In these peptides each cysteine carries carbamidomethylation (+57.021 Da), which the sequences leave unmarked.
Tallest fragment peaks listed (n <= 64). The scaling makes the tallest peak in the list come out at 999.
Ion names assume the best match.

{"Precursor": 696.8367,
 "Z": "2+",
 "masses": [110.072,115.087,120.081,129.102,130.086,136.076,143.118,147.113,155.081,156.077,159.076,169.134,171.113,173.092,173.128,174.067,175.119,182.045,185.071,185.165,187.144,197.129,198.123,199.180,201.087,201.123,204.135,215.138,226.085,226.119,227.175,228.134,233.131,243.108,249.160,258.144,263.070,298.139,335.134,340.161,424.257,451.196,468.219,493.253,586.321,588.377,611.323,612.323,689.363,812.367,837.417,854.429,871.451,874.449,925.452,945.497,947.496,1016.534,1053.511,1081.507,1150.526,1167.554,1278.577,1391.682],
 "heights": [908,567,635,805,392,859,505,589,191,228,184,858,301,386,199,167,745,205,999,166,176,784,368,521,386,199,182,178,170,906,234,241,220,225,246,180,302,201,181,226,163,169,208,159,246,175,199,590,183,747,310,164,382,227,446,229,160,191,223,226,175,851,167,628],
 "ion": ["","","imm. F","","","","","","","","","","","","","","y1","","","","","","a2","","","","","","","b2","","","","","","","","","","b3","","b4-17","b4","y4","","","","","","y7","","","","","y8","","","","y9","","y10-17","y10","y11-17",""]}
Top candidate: PQNQIDGFNFGR (very strong, 99%)
Molecular formula: C61H89N19O19; Error: +0.5 ppm; Explained intensity: 26%; Cleavages seen: 6 of 11; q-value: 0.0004; Precursor neutral mass: 1391.659 Da; Peptide ends: one end was not made by the enzyme; Order not fixed by the main ion series: P1-Q2, D6-F8, N9-G11

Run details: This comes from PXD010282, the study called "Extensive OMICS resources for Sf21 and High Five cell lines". The study covers Spodoptera frugiperda and Trichoplusia ni. Recorded for this sample: strain: Sf21; material: cells; extract: tryptic peptides, high pH reversed-phase prefractionated; method: MaxQuant Andromeda peak list, HCD FTMS. Protein digestion was performed with trypsin. Charge deconvolution was applied to those fragments whose charge was readable.